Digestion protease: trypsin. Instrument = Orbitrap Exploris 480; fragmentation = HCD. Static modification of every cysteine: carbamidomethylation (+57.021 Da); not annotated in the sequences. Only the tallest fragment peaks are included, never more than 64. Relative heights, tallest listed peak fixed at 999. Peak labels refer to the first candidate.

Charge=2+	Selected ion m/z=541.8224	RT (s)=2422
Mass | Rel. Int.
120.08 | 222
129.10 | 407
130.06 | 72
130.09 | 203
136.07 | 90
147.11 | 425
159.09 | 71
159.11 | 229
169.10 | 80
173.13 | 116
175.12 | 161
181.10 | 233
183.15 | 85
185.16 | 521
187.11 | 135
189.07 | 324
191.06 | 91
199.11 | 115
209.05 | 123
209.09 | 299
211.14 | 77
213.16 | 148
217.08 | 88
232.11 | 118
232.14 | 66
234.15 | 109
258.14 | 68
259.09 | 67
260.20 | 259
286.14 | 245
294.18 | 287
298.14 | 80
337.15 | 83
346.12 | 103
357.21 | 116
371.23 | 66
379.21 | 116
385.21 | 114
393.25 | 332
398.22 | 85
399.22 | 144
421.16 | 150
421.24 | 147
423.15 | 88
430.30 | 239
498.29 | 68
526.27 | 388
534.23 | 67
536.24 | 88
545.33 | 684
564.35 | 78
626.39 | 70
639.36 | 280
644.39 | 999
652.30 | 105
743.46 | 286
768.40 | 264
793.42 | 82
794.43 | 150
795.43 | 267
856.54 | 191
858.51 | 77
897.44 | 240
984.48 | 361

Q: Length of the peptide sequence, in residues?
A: Its length is 10 residues.

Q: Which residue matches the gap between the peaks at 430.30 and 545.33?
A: Taking the difference yields 115.03, in agreement with asparagine (N) with deamidation, residue mass 115.03.

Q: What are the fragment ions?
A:
y_1-H2O: 129.10
y_1-NH3: 130.09
y_1: 147.11
a_2: 199.11
b_2-H2O: 209.09
y_2: 260.20
internal N[+0.9840]GI: 286.14
internal VN[+0.9840]GI: 385.21
internal N[+0.9840]GIL: 399.22
y_4: 430.30
y_5: 545.33
y_6: 644.39
y_7: 743.46
y_8: 856.54

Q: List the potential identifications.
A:
- EPLVVN[+0.9840]GILK, 99%

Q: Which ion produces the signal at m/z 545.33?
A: The ion observed at m/z 545.33 is y_5. It represents the last 5 residues (NGILK), charge 1+.

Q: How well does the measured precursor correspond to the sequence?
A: -7.4 ppm, based on a calculated m/z of 541.8264.